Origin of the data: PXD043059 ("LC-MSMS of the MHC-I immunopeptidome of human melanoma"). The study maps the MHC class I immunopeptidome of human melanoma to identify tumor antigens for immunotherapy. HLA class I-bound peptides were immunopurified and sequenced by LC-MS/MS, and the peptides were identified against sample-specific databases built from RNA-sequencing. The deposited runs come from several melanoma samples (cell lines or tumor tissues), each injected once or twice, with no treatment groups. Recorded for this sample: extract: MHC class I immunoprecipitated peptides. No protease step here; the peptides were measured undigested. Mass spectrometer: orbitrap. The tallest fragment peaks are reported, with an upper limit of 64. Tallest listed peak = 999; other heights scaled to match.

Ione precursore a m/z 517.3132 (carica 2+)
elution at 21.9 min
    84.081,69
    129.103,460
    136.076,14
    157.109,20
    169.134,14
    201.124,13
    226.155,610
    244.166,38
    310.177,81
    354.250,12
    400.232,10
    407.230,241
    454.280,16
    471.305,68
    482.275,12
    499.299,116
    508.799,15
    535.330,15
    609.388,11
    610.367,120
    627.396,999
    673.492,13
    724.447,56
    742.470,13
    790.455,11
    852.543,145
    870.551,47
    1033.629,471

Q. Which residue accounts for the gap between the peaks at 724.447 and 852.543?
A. Taking the difference yields 128.096, in agreement with lysine (K), residue mass 128.095.

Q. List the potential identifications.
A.
* RVSGVKPKY	0.99

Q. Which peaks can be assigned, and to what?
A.
ion	m/z
imm K-NH3	84.081
imm Y	136.076
int(KP)	226.155
y2	310.177
int(KPK)	354.250
b4	400.232
y3	407.230
a5	471.305
b5-NH3	482.275
b5	499.299
precursor-NH3(2+)	508.799
y4	535.330
b6-H2O	609.388
b6-NH3	610.367
b6	627.396
b7	724.447
b8	852.543